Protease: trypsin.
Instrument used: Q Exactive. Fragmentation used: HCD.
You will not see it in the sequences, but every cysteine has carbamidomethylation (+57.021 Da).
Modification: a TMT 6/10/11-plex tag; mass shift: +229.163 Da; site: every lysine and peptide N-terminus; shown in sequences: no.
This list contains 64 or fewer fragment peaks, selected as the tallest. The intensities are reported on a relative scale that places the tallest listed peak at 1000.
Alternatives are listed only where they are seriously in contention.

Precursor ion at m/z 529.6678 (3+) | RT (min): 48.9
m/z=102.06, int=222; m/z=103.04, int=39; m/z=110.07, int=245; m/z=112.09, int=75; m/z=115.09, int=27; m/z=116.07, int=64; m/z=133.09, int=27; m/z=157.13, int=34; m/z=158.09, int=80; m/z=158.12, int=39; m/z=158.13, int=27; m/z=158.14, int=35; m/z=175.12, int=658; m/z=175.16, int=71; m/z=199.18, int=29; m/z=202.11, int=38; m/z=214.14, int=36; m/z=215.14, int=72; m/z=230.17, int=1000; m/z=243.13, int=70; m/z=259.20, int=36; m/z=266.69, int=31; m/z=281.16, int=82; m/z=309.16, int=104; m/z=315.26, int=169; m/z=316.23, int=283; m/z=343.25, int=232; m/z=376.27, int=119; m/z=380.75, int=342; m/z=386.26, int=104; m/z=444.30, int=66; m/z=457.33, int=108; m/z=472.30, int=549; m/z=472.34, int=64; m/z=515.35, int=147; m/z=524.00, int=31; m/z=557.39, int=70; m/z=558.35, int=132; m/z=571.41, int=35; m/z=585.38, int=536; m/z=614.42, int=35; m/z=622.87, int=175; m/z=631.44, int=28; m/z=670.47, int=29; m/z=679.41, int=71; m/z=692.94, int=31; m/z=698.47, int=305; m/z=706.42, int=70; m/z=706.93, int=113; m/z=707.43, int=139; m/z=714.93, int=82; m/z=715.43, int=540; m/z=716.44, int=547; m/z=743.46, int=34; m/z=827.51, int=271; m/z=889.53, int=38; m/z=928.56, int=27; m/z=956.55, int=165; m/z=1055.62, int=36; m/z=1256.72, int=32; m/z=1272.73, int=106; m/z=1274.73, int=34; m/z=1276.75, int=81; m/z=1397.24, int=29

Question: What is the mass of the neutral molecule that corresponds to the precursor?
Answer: From (m/z − 1.00728) × 3 we get 1585.982 Da.

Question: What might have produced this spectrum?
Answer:
  IELLEEVKR (prob. 0.99)

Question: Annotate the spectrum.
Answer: immonium E at 102.06; immonium R-NH3 at 112.09; y1-NH3 at 158.09; y1 at 175.12; int EL-CO at 215.14; whole tag at 230.17; int EL at 243.13; y2++ at 266.69; a1 at 315.26; y3++ at 316.23; b1 at 343.25; y4++ at 380.75; a2 at 444.30; int VK at 457.33; b2 at 472.30; y2-NH3 at 515.35; a3 at 557.39; y7++ at 558.35; b3 at 585.38; y3-NH3 at 614.42; y8++ at 622.87; y3 at 631.44; a4 at 670.47; b4 at 698.47; y4-NH3 at 743.46; b5 at 827.51; y5 at 889.53; b6 at 956.55; b7 at 1055.62

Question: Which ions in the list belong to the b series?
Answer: b1, b2, b3, b4, b5, b6 and b7.